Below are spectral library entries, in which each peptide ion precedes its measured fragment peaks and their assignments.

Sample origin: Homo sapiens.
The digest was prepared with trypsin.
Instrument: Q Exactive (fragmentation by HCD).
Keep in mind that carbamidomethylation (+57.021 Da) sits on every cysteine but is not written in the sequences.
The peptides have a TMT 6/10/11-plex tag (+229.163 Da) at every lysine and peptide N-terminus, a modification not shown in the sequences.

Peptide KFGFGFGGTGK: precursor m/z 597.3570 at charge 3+
120.081 31 F immonium
136.076 9
159.092 18
175.119 21
176.160 6
188.160 7
230.170 100 whole tag
248.181 29
280.221 12
294.218 9 b1++
329.239 10
344.171 6
353.755 14
365.238 6
367.751 10 b2++
376.276 31 y1+
382.265 9
396.263 19 b3++
416.234 11
429.302 6
430.301 7
433.297 26 y2+
455.799 39
463.308 7
469.797 14 b4++
484.310 6
498.307 32 b5++
534.345 10 y3+
557.844 24
558.307 10
559.433 6 a1+
571.841 9 b6++
574.836 13
587.428 9 b1+
591.363 14 y4+
600.350 11 b7++
628.864 12 b8++
648.388 32 y5+
665.890 6
679.386 6 b9++
681.885 9
687.348 25
712.420 8
716.906 6
775.432 7
779.383 23
780.948 6
791.521 7 b3+
795.456 15 y6+
806.422 7
808.461 6
816.470 21
816.969 53
834.419 18
852.478 18 y7+
938.587 6 b4+
1036.483 10
1037.487 15
1040.493 8
1056.569 7 y9+
1203.632 11 y10+
1474.810 8
1475.805 17
1481.822 7
Conf.: confident

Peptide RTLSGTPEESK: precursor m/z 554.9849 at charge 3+
173.149 8
175.119 11
199.108 36 TP internal
227.102 37 PE internal
230.170 84 whole tag
248.180 16
330.224 10
344.249 15
356.146 13 PEE internal
358.735 13
369.246 8
372.731 17 b5++
376.276 65 y1+
387.245 23
400.721 9 y5-H2O++
401.240 19
409.258 72
409.728 18 y5++
414.250 26 b6-H2O++
423.255 24 b6++
449.770 14
462.776 12 b7-H2O++
463.308 96 y2+
470.292 19 b2-NH3+
522.305 20
536.302 25 b8++
540.311 13
540.644 18
543.310 9
546.345 26
548.982 15 p-H2O+++
549.318 24 p-H2O+++ M+1
571.304 21
574.342 16 y3-H2O+
583.376 15 b3-NH3+
592.351 100 y3+
600.825 5 b9++
601.329 6 b9++ M+1
643.399 12
653.346 6
659.351 10
663.368 12
670.410 13 b4-NH3+
676.351 5
687.439 5 b4+
700.423 8
703.385 18 y4-H2O+
716.367 17
721.393 65 y4+
727.429 27 b5-NH3+
732.903 6
741.374 18
744.456 12 b5+
744.905 5
753.410 22
754.918 20
784.454 11
800.486 20
801.481 27
817.511 58 a6+
818.446 45 y5+
827.490 19 b6-H2O+
828.478 22 b6-NH3+
845.506 23 b6+
Conf.: confident

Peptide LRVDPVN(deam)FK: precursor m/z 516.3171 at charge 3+
120.081 4 F immonium
169.134 2 PV-CO internal
176.159 2
188.159 1
197.129 1 PV internal
218.150 1
230.170 16 whole tag
241.082 1
248.181 6
250.181 12 b2++
285.718 2
299.223 2
308.229 5
313.239 2
321.236 25
331.218 6
343.254 3 b1+
356.728 5
357.229 100 b4++
376.275 21 y1+
405.754 3 b5++
441.291 3
445.298 1
457.333 2
464.296 2
475.344 12
482.329 5 b2-NH3+
489.360 2
497.293 2
512.803 14 b7++
522.343 1
523.344 33 y2+
555.325 4
558.336 3
581.396 3 b3-NH3+
588.302 4
588.428 7
621.343 2 y3-NH3+
638.371 16 y3+
689.352 2
694.907 2
696.424 11 b4-NH3+
701.512 1
713.450 5 b4+
717.342 6
737.440 2 y4+
818.392 3
834.491 12 y5+
846.386 12
867.473 1
931.480 1
959.466 2
1024.600 1 b7+
Conf.: confident